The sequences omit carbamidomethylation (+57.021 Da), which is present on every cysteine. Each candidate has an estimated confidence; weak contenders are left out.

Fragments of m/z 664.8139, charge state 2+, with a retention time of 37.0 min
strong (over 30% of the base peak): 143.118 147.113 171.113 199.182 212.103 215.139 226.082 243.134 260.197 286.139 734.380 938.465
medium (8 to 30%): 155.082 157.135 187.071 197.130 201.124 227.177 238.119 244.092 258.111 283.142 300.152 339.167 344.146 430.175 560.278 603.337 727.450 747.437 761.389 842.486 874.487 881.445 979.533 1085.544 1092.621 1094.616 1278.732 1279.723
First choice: ENFGFMLDDIK [near certain, 99%]
Chemical formula: C60H89N13O19S; Matched intensity: 30%; Bond coverage: 7 of 10; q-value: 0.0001; Precursor neutral mass: 1327.613 Da; Order not shown by the fragments: E1-N2, L7-D9
Peak annotations:
| m/z | ion |
|---|---|
| 147.113 | y1 |
| 226.082 | b2-18 |
| 244.092 | b2 |
| 260.197 | y2 |
| 344.146 | LDD internal |
| 430.175 | b4-18 |
| 603.337 | y5 |
| 734.380 | y6 |
| 881.445 | y7 |
| 938.465 | y8 |
| 1085.544 | y9 |

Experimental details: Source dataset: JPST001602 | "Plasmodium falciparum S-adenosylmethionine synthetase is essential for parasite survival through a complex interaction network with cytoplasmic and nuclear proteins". Sample details: organism: Plasmodium falciparum; strain: NF54; extract: streptavidin pull-down of biotinylated proteins; method: nanoLC-MS/MS Orbitrap Exploris 480 DDA positive mode. The enzyme used for digestion was trypsin. Ion dissociation was performed by HCD.